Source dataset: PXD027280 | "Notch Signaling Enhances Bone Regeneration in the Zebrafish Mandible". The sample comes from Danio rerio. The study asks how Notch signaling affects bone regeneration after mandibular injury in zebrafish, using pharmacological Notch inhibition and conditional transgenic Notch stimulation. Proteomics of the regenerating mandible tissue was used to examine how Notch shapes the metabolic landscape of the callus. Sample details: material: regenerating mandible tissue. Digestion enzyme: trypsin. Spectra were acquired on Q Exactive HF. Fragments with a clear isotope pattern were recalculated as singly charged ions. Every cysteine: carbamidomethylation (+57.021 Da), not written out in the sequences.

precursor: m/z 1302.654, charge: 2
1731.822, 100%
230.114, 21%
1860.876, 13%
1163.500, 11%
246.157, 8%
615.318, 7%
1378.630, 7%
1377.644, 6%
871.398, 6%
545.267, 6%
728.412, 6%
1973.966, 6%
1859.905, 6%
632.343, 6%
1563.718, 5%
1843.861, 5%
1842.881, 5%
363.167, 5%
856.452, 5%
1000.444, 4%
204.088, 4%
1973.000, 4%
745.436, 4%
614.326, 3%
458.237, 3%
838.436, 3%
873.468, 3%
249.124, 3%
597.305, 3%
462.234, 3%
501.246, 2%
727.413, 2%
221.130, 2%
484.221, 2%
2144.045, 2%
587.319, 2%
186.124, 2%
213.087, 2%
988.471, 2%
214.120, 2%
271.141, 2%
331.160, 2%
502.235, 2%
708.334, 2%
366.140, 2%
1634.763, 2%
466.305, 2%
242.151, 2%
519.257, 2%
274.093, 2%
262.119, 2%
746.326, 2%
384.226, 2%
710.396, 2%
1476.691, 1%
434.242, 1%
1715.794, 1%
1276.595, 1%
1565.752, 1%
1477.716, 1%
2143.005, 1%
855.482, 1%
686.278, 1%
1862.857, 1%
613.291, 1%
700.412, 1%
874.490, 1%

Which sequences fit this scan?
TFNVGLLQPASVTIYEYYSPDAR (very strong)

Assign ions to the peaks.
int(NV-CO) = 186.124, int(PD) = 213.087, int(NV) = 214.120, a2 = 221.130, int(LQ) = 242.151, y2 = 246.157, b2 = 249.124, int(FN) = 262.119, int(NVG) = 271.141, b3 = 363.167, int(NVGL) = 384.226, a4 = 434.242, y4 = 458.237, b4 = 462.234, b5-H2O = 501.246, b5-NH3 = 502.235, b5 = 519.257, y5 = 545.267, b6-H2O = 614.326, b6-NH3 = 615.318, b6 = 632.343, y6 = 708.334, b7-H2O = 727.413, b7-NH3 = 728.412, b7 = 745.436, b8-H2O = 855.482, b8-NH3 = 856.452, y7 = 871.398, b8 = 873.468, y8 = 1000.444, y9 = 1163.500, y10 = 1276.595, y11 = 1377.644, y12 = 1476.691, y13 = 1563.718, y14 = 1634.763, y15 = 1731.822, y16-NH3 = 1842.881, y16 = 1859.905, y17 = 1973.000

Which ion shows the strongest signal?
That peak, m/z 1731.822, is y15: the last 15 residues (PASVTIYEYYSPDAR), charge 1+.

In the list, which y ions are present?
y2, y4, y5, y6, y7, y8, y9, y10, y11, y12, y13, y14, y15, y16 and y17.